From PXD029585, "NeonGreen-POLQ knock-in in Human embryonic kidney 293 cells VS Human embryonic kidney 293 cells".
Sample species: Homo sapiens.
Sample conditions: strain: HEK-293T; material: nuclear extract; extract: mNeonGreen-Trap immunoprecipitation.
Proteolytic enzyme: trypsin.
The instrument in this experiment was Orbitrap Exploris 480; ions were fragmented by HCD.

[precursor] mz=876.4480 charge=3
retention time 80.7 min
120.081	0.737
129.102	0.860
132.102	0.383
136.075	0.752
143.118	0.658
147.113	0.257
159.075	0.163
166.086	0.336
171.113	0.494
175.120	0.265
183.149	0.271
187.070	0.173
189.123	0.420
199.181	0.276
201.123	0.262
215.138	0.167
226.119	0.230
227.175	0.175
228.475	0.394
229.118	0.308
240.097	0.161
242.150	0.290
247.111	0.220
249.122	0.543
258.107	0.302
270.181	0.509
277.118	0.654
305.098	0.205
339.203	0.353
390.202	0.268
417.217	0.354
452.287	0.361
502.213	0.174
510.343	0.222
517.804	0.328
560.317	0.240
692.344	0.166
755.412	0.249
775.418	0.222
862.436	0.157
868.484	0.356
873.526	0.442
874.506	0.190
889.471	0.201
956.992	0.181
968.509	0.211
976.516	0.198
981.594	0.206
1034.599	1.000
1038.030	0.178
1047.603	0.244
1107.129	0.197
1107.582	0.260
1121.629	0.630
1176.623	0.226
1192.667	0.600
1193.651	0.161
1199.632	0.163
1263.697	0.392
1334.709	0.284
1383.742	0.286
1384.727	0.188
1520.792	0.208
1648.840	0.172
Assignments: 147.11 = y1 +K | 873.53 = y8 | 1383.74 = y12 | 1038.03 = y18++ | 277.12 = b2 +EF | 390.20 = b3 +I | 129.10 = y1-H2O | 249.12 = a2 | 120.08 = imm F | 136.08 = imm Y
Best candidate: EFIYYADVKDPEHFPFVVLGNK
Estimated confidence: high
Mods: none
Precursor mass error: +4.3 ppm
Bonds covered: 6 of 21
Source protein: Ras-related protein Rab-9B (RAB9B, Q9NP90)
Location: 104-125
Order not shown by the fragments: E1-F2, Y5-D10, P11-F14, P15-N21
Probably mixed in: AVVM[Oxidation]PLQLIQEQAASPNAEIHILK (3+, m/z 877.15): 171.11 = b2 | 270.18 = b3 | 417.22 = b4 | 510.34 = y4 | 755.41 = b7 | 1034.60 = y9 | 1121.63 = y10 | 1192.67 = y11